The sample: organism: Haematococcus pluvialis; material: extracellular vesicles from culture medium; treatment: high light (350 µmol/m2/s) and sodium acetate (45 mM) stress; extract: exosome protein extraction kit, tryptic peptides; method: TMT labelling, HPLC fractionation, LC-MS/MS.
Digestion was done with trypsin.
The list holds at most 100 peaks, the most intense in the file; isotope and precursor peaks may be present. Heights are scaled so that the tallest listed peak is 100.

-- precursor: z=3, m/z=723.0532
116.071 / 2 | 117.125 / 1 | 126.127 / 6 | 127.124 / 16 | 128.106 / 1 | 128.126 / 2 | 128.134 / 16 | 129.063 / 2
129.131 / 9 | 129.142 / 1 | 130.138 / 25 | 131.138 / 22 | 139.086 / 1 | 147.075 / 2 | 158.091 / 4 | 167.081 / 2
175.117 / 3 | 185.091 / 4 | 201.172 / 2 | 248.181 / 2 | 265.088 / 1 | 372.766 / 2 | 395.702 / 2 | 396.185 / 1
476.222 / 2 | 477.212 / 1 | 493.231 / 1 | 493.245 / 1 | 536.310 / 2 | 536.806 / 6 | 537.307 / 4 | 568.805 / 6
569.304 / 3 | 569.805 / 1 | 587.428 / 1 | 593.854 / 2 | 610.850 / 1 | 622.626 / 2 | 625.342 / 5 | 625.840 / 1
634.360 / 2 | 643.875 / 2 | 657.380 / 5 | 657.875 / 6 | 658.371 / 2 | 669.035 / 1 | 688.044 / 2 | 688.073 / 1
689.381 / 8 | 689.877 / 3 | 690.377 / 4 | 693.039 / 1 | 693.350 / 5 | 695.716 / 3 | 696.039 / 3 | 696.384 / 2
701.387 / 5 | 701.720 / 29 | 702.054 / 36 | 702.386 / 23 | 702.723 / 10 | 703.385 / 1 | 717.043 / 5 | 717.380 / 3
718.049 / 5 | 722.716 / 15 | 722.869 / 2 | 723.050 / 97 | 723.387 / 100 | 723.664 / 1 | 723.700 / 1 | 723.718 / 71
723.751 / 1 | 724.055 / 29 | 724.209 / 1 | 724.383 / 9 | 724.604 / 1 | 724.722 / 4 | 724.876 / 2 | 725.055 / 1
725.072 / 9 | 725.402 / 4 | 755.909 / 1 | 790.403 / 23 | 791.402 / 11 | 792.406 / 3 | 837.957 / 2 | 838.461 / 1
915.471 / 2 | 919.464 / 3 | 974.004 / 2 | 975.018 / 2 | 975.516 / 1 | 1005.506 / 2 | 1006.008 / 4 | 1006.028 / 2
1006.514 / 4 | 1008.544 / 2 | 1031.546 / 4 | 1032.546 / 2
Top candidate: (tmt)-K(tmt)GEM(ox)TDLQPSLGSSSR
Match confidence: 0.99
Modifications: a TMT 6/10/11-plex tag on the N-terminus, a TMT 6/10/11-plex tag on K1 and oxidation on M4
Chemical formula: C84[13C]8H157N23[15N]2O32S
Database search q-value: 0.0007
Order not shown by the fragments: G2-D6, S10-L11, G12-S15
Ions assigned: 175.117 [y1+]; 493.231 [y5+]; 693.350 [y7+]; 790.403 [y8+]; 395.702 [y8++]; 1031.546 [y10+]; 587.428 [b1+]; 568.805 [b6++]; 625.342 [b7++]; 689.381 [b8++]; 837.957 [b11++]; 158.091 [y1-NH3+]; 701.720 [prec-CH4SO+++]; 717.043 [prec-H2O+++]; 723.050 [prec+++]; 126.127 [tag reporter]; 127.124 [tag reporter]; 128.126 [tag reporter]; 128.134 [tag reporter]; 129.131 [tag reporter]; 129.142 [tag reporter]; 130.138 [tag reporter]; 131.138 [tag reporter]; 569.304 [b6++ M+1]; 569.805 [b6++ M+2]; 625.840 [b7++ M+1]; 689.877 [b8++ M+1]; 690.377 [b8++ M+2]; 702.054 [prec-CH4SO+++ M+1]; 702.386 [prec-CH4SO+++ M+2]; 702.723 [prec-CH4SO+++ M+3]; 717.380 [prec-H2O+++ M+1]; 723.387 [prec+++ M+1]; 723.718 [prec+++ M+2]; 724.055 [prec+++ M+3]; 791.402 [y8+ M+1]; 792.406 [y8+ M+2]; 838.461 [b11++ M+1]; 1032.546 [y10+ M+1]